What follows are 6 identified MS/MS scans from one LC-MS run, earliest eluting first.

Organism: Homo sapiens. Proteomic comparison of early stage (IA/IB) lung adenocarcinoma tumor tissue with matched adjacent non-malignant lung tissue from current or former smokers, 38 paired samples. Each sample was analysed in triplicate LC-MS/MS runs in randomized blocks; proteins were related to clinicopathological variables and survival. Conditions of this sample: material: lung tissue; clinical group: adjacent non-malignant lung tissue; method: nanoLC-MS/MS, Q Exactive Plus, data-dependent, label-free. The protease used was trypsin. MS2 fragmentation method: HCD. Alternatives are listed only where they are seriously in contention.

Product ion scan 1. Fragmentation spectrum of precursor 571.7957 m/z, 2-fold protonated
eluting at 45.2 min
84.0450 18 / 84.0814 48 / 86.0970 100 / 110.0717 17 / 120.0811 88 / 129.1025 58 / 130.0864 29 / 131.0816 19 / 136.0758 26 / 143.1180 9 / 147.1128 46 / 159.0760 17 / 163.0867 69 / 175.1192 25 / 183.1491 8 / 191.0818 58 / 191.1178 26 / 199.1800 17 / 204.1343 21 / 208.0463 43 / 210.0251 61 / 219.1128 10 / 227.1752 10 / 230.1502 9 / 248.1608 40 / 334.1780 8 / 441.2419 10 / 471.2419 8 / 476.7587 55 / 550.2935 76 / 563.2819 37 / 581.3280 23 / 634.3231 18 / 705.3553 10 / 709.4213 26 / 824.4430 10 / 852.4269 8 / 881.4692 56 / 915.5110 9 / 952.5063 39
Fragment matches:
y1 +K 147.11
y2 +T 248.16
y5 +GYL 581.33
y6 +K 709.42
y7 +D 824.44
y8 +G 881.47
y8^2+ 441.24
y9 +A 952.51
y9^2+ 476.76
b1 +[Carbamyl]-F 191.08
y1-H2O 129.10
y1-NH3 130.09
y2-H2O 230.15
a1 163.09
parent-NH3^2+ 563.28
int. GYL 334.18
Imm-K-NH3 84.08
Imm-L/I 86.10
Imm-F 120.08
Imm-Y 136.08
Sequences that fit:
  [Carbamyl]-FAGDKGYLTK (confidence 0.99)
Modifications: carbamylation on the N-terminus | Matched intensity: 66% | Bond coverage: 7 of 9

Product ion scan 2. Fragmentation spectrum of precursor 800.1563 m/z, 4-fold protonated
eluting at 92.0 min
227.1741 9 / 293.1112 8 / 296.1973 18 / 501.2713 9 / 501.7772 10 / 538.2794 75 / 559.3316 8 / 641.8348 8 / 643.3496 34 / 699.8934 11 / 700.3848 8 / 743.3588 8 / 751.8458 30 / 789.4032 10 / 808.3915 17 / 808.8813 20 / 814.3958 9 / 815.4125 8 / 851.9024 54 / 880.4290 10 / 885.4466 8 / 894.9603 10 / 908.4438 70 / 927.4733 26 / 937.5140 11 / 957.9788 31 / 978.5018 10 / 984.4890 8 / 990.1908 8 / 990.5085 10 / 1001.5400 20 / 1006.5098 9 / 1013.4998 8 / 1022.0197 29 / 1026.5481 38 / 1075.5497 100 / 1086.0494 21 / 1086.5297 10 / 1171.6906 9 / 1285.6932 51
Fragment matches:
y4 559.33
y7 +NPD 885.45
y13^2+ 751.85
y14^2+ +L 808.39
y15^2+ +S 851.90
y16^2+ +L 908.44
y17^2+ +V 957.98
y18^2+ +Q 1022.02
y19^2+ +Q 1086.05
b7 814.40
b8 +L 927.47
b9 +V 1026.55
b11^2+ +QQ 641.83
y18-NH3^2+ 1013.50
Sequences that fit:
  KPTETQELVQQVLSLATQDSDNPDLRDR isolated at M+1 (confidence 0.90)
Modifications: none | Matched intensity: 42% | Bond coverage: 11 of 27

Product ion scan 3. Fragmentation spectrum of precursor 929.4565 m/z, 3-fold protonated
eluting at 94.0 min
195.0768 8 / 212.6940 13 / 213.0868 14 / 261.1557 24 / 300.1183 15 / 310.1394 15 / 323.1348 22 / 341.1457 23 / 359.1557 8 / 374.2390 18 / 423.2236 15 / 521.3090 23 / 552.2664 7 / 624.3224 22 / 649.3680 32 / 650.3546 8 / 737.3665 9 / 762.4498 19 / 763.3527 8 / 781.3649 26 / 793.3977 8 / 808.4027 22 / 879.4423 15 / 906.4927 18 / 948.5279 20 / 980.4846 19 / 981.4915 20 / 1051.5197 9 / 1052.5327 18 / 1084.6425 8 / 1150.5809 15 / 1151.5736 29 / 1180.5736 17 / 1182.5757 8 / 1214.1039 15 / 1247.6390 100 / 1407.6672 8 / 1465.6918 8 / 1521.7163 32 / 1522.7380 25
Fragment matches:
y2 +NK 261.16
y3 +L 374.24
y4 +F 521.31
y5 +Q 649.37
y6 +I 762.45
y7 +W 948.53
y9 +SD 1150.58
y10 +P 1247.64
y10^2+ 624.32
y11 +C[Carbamidomethyl] 1407.67
y13 +GG 1521.72
y22^2+ 1214.10
b3 +ETQ 359.16
b7 781.36
b2-H2O 213.09
b3-H2O 341.15
b7-H2O 763.35
int. PSD 300.12
int. PPD 310.14
int. PPDL 423.22
Sequences that fit:
  ETQPPDLPTTALGGC[Carbamidomethyl]PSDWIQFLNK isolated at M+1 (confidence 0.90)
Modifications: carbamidomethylation on C15 | Matched intensity: 61% | Bond coverage: 12 of 24

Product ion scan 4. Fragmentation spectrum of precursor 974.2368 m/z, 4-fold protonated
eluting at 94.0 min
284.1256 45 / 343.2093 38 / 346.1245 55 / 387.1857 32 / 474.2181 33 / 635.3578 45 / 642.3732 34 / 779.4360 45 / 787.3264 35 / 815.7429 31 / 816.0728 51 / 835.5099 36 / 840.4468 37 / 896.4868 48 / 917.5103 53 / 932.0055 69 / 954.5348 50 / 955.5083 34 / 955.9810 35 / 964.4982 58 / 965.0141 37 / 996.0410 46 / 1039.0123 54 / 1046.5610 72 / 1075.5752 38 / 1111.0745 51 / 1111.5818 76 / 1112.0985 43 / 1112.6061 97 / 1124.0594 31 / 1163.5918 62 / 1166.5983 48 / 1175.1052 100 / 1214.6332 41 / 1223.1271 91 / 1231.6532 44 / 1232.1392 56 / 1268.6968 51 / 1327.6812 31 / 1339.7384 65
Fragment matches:
y9 1075.58
y15^2+ 896.49
y16^2+ +A 932.01
y17^2+ +Q 996.04
y18^2+ +T 1046.56
y19^2+ +E 1111.07
y20^2+ +Q 1175.11
y21^2+ +L 1231.65
b3 +SEE 346.12
y20-NH3^2+ 1166.60
y21-NH3^2+ 1223.13
b7-H2O 787.33
y19^2+ isotope 1111.58
Sequences that fit:
  SEEMQTVQQEQLLQETQALQQSFLSEKDSLLQR isolated at M+1 (confidence 0.85)
Modifications: none | Matched intensity: 39% | Bond coverage: 9 of 32

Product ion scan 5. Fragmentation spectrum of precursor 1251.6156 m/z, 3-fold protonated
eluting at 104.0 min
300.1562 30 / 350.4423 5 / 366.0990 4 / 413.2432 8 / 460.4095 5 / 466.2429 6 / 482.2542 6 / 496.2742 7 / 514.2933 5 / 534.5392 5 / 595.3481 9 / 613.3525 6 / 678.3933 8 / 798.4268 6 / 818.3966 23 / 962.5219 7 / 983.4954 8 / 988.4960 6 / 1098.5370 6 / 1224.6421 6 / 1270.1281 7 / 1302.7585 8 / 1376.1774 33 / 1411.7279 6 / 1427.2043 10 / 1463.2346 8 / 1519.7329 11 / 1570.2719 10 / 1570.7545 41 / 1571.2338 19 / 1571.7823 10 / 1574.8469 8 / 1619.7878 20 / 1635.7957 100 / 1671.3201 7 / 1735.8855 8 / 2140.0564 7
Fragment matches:
y3 +QYR 466.24
y5 +LV 678.39
y7 +HF 962.52
y13 1635.80
y13^2+ 818.40
y21^2+ 1270.13
y23^2+ +PD 1376.18
y26^2+ +DAT 1519.73
y27^2+ +T 1570.27
y28^2+ +V 1619.79
b3 +LGE 300.16
b4 +L 413.24
b5 +T 514.29
b6 +V 613.35
b5-H2O 496.27
b6-H2O 595.35
b10-H2O 983.50
Sequences that fit:
  LGELTVTDATPDSLSLSWMVPEGQFDHFLVQYR isolated at M+1 (confidence 0.90)
Modifications: none | Matched intensity: 62% | Bond coverage: 11 of 32

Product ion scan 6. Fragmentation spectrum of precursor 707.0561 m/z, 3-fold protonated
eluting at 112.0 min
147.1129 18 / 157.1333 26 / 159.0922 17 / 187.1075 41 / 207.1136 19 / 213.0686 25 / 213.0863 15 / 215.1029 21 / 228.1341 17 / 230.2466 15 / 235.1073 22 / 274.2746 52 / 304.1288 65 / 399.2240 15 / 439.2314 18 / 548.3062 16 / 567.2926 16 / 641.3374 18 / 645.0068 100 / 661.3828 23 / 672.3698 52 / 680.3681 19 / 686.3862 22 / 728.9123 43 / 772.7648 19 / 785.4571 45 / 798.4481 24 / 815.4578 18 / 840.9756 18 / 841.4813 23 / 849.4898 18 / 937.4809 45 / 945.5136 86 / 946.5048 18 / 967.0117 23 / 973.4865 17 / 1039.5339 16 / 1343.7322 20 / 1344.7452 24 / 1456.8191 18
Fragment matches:
y1 +K 147.11
y6 548.31
y7 +I 661.38
y8 +H 798.45
y9 +F 945.51
y13 1343.73
y13^2+ 672.37
y14 +L 1456.82
y14^2+ 728.91
y15^2+ +L 785.46
y16^2+ +Q 849.49
b2 +FS 235.11
y2-NH3 187.11
y16-NH3^2+ 840.98
b3-H2O 304.13
a2 207.11
int. VQ 228.13
int. LLGD 399.22
y16-NH3^2+ isotope 841.48
y13 isotope 1344.75
Sequences that fit:
  FSSVQLLGDLLFHISGVTGK isolated at M+1 (confidence 0.90)
Modifications: none | Matched intensity: 54% | Bond coverage: 10 of 19